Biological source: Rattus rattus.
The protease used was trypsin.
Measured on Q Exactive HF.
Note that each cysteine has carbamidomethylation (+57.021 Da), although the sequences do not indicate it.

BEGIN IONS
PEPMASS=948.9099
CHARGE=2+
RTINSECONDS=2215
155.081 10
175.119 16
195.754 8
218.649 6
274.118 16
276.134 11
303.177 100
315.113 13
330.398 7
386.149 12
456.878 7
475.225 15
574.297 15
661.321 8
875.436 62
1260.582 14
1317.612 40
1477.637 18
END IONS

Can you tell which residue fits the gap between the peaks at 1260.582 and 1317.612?
The separation is 57.030, consistent with glycine (G) at residue mass 57.021.

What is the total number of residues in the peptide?
It has 17 residues.

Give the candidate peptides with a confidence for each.
1. GSFQCGPCQPGFVGDQR	0.99

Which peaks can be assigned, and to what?
155.08 internal GP
175.12 y(1)
274.12 b(3)-H2O
276.13 internal FQ
303.18 y(2)
315.11 internal CGP
386.15 internal PCQ
475.23 y(4)
574.30 y(5)
875.44 y(8)
1260.58 y(11)
1317.61 y(12)
1477.64 y(13)

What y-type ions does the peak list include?
y1, y2, y4, y5, y8, y11, y12 and y13.

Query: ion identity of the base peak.
mz=303.177; ion=y(2); description=the last 2 residues (QR), charge 1+